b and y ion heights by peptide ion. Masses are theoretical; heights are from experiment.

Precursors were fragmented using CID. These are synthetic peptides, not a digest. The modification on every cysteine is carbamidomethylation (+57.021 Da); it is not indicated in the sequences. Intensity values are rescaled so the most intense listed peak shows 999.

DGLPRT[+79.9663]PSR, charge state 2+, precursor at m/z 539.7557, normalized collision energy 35
175.119	30	y1+
348.663	60	y5++
359.204	470	y3+
360.657	70	b6++
397.189	210	y6++
453.731	50	y7++
482.242	999	y8++
696.319	20	y5+
720.308	140	b6+
793.372	50	y6+
817.360	40	b7+
904.392	10	b8+

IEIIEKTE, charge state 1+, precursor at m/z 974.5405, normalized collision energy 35
356.218	260	b3+
377.203	150	y3+
469.302	160	b4+
506.246	130	y4+
598.345	420	b5+
619.330	100	y5+
726.440	230	b6+
732.414	200	y6+
827.487	999	b7+
861.456	10	y7+

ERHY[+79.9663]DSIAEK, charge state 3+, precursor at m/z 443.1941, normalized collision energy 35
138.581	30	y2++
147.113	420	y1+
174.100	10	y3++
212.109	170	b3++
230.642	30	y4++
274.158	20	y5++
276.155	80	y2+
286.151	120	b2+
331.671	70	y6++
333.623	210	b4++
347.193	779	y3+
391.137	450	b5++
423.210	340	b3+
434.653	999	b6++
453.186	80	y7++
460.277	320	y4+
491.195	250	b7++
521.716	250	y8++
526.714	749	b8++
547.309	939	y5+
591.235	749	b9++
599.766	200	y9++
662.336	400	y6+
666.240	40	b4+
781.266	50	b5+
868.299	60	b6+
905.365	320	y7+
981.383	30	b7+
1052.420	40	b8+

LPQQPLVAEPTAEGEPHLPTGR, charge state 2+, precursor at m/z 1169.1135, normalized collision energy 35
430.241	230	y4+
467.261	70	b4+
543.325	60	y5+
564.314	30	b5+
582.294	10	y11++
632.818	20	y12++
677.398	60	b6+
680.384	30	y6+
681.344	20	y13++
776.466	140	b7+
777.437	739	y7+
781.384	20	y15++
830.918	30	y16++
847.504	90	b8+
887.460	10	y17++
897.955	30	b17++
906.479	70	y8+
935.987	200	y18++
963.501	270	y9+
976.546	250	b9+
1000.016	110	y19++
1003.023	20	b19++
1053.547	30	b20++
1064.045	70	y20++
1073.599	20	b10+
1082.058	30	b21++
1092.543	110	y10+
1112.572	170	y21++
1245.684	30	b12+
1264.628	60	y12+
1361.681	999	y13+
1374.726	70	b13+
1431.748	20	b14+
1490.723	320	y14+
1560.790	210	b15+
1561.760	829	y15+
1660.829	150	y16+
1773.913	40	y17+
1794.902	60	b17+
1870.966	400	y18+
1907.986	320	b18+
1999.024	30	y19+

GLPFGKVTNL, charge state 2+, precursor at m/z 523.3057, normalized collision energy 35
246.145	40	y2+
347.193	30	y3+
389.727	20	y7++
400.737	20	b8++
415.234	50	b4+
438.253	999	y8++
446.261	20	y4+
457.758	280	b9++
472.255	30	b5+
494.795	150	y9++
574.356	10	y5+
600.350	30	b6+
631.377	80	y6+
699.419	50	b7+
778.446	30	y7+
800.466	120	b8+
875.499	20	y8+
914.509	70	b9+

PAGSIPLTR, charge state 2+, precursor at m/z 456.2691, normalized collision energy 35
169.097	180	b2+
175.119	70	y1+
226.119	110	b3+
243.655	10	y4++
276.167	20	y2+
300.197	10	y5++
313.151	110	b4+
343.713	50	y6++
372.224	10	y7++
389.251	20	y3+
407.743	320	y8++
426.235	240	b5+
486.303	999	y4+
599.388	170	y5+
686.420	120	y6+
743.441	769	y7+
814.478	200	y8+